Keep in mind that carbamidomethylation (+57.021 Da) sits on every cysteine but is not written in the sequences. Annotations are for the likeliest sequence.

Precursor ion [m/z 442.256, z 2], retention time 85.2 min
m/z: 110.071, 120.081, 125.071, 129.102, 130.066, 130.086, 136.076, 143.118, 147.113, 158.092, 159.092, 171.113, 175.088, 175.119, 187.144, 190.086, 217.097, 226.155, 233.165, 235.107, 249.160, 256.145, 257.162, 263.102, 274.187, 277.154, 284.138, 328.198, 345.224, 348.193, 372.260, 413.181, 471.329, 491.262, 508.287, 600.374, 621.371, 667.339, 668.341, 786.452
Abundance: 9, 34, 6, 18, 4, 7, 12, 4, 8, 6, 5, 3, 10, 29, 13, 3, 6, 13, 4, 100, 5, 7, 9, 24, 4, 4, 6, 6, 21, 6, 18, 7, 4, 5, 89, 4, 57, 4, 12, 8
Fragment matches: 147.11 y1 +K, 372.26 y3 +PK, 471.33 y4 +V, 600.37 y5 +E, 786.45 y6 +W, 284.14 b2 +PW, 413.18 b3 +E, 129.10 y1-H2O, 130.09 y1-NH3, 256.15 a2, 159.09 imm W
Candidates, best first:
* PWEVPKK - 85%
* another sequence or form - 15%
Molecular formula: C43H66N10O10; Calculated mass: 882.4963 Da; Matched intensity: 15%; Bond coverage: 5 of 6; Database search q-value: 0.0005; Measured neutral mass: 882.497 Da; Cleavage: one end was not made by the enzyme; Residues the ladder does not order: P5-K6

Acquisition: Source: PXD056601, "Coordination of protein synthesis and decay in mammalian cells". Sample: Mus musculus. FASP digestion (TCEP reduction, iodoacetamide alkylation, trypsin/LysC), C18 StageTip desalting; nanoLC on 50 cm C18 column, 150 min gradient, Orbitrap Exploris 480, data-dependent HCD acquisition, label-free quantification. Digestion protease: trypsin. The fragmentation method was HCD, and the measurements were made on Orbitrap Exploris 480.